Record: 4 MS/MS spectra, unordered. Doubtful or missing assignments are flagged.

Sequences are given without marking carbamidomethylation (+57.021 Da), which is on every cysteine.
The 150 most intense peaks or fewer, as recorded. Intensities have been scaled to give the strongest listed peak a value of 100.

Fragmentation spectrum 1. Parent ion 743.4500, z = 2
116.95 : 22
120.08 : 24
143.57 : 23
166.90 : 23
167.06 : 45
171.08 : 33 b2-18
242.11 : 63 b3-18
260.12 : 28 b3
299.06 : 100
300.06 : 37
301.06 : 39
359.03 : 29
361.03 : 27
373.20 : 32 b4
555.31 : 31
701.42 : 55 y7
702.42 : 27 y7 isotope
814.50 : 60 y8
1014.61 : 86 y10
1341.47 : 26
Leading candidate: STALVSIIGLADVVK - 90%
From protein: Amino ABC transporter, permease, 3-TM region, His/Glu/Gln/Arg/opine family domain protein (C7S16_2503, A0AAW9CWX6)
Location: 165-179
Taxon: Burkholderia thailandensis

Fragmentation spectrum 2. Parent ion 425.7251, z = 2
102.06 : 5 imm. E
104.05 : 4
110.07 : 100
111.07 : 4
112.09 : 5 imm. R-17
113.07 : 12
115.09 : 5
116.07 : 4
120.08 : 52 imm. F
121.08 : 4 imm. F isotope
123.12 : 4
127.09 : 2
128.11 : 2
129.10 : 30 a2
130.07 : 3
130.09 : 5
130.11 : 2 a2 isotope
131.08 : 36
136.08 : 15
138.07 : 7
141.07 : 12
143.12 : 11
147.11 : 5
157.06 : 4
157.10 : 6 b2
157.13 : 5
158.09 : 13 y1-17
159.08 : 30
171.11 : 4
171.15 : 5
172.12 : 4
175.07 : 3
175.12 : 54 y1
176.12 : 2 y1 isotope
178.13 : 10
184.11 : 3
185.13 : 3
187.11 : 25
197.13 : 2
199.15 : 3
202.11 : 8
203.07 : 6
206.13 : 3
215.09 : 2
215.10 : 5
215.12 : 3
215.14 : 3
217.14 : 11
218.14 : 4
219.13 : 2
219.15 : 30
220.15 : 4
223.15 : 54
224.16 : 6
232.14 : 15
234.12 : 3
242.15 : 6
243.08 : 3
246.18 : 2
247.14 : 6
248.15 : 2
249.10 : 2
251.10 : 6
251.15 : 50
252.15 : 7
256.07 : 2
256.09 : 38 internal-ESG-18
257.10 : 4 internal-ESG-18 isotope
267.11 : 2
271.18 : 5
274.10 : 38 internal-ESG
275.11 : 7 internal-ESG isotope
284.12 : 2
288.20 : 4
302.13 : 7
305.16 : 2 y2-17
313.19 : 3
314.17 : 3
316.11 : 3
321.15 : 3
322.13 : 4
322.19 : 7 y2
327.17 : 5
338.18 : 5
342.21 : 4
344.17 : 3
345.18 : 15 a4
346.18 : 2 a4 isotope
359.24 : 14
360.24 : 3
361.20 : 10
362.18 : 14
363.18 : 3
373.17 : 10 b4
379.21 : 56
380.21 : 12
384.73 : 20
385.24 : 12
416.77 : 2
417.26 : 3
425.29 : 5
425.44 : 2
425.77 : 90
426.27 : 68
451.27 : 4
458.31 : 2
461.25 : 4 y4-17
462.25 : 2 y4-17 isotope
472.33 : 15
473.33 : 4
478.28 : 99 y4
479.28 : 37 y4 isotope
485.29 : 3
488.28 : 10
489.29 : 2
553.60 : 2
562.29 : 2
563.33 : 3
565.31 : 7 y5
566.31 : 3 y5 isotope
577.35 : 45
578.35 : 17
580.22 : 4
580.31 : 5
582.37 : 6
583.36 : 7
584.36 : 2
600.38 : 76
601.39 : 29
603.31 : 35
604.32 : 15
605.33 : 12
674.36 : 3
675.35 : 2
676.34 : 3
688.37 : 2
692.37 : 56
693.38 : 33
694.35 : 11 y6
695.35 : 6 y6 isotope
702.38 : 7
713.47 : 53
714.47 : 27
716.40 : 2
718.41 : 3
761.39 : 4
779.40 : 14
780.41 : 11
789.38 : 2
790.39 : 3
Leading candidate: GVESGVFR - 45%; alternatively GVESVGFR - 15%
The order of two neighbouring residues is in doubt.

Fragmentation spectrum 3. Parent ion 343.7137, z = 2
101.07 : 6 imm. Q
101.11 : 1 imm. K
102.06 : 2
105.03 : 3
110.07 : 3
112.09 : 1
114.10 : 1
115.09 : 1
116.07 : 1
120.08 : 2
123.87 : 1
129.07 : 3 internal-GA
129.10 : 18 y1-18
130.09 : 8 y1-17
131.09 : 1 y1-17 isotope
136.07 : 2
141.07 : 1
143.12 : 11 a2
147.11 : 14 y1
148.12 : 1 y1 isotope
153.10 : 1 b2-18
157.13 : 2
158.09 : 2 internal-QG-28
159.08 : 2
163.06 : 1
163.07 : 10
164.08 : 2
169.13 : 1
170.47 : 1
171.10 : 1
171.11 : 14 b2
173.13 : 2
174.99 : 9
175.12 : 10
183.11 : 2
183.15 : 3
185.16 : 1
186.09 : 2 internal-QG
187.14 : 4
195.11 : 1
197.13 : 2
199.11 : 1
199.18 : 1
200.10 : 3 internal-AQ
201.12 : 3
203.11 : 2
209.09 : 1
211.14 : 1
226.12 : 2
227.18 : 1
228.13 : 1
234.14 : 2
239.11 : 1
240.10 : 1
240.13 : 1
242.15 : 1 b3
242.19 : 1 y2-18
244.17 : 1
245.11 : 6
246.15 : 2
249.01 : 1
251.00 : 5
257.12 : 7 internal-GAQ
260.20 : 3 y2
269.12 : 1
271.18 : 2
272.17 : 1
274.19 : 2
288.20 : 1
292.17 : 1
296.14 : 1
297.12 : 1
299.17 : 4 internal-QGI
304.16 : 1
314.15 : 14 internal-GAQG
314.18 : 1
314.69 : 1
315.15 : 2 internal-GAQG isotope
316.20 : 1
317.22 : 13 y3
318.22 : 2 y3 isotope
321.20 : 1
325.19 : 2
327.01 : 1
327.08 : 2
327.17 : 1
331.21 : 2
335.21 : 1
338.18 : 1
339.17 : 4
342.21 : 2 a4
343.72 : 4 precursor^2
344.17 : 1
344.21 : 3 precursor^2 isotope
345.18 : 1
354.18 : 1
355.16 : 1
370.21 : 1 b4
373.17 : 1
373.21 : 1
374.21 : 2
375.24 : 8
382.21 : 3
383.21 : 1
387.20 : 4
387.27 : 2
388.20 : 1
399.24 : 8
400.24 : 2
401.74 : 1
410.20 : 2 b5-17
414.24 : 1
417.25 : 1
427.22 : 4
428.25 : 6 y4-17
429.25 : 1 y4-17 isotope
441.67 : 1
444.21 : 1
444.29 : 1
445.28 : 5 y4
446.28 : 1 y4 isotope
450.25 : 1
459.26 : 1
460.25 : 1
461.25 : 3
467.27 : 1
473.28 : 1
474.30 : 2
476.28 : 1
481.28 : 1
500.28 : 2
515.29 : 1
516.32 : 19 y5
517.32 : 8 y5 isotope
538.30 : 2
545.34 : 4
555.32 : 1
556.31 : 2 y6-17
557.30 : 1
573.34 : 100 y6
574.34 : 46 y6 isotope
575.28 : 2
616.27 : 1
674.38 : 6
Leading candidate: LGAQGIK - 95%
From protein: Small ribosomal subunit protein uS3 (rpsC, Q2SU33)
Location: 144-150
Taxon: Burkholderia thailandensis

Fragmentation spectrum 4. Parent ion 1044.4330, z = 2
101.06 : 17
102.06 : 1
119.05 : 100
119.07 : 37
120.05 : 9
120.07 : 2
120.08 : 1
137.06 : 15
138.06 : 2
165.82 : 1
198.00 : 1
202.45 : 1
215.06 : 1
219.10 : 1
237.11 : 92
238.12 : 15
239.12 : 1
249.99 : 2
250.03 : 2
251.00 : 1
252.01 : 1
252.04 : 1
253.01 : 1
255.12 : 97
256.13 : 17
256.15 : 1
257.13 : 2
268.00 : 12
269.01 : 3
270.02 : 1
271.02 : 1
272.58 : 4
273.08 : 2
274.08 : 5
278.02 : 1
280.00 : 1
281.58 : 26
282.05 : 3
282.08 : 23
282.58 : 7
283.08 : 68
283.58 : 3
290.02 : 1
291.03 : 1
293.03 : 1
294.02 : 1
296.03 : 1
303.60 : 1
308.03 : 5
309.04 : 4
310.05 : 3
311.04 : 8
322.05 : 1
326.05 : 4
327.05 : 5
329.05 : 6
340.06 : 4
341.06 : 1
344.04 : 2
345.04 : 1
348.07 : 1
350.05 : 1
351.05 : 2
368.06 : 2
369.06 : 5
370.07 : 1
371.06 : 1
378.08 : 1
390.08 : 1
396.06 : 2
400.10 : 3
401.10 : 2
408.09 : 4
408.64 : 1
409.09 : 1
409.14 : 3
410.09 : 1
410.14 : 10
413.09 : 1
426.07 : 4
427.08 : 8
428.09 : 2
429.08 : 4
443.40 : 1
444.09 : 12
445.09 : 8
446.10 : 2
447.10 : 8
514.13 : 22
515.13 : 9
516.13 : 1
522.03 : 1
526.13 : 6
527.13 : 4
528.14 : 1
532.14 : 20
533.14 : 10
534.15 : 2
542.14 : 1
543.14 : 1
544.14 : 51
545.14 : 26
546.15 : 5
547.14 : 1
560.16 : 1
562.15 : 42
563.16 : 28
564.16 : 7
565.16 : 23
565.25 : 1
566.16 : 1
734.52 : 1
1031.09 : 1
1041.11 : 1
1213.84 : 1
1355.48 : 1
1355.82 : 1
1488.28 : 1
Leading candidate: unknown

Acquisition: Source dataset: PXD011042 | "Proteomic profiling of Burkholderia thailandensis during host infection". The study's record names Homo sapiens and Burkholderia thailandensis. The study applies BONCAT labelling (azidonorleucine incorporated through an engineered methionyl-tRNA synthetase, then biotin click chemistry and streptavidin enrichment) to Burkholderia thailandensis. It profiles the bacterial proteome during infection of A549 human lung epithelial cells and compares it with bacterial monoculture in LB. Input lysates and enriched eluates were analysed, with three biological replicates per condition for the quantitative comparison. The digest was prepared with trypsin. Spectrometer: Q Exactive.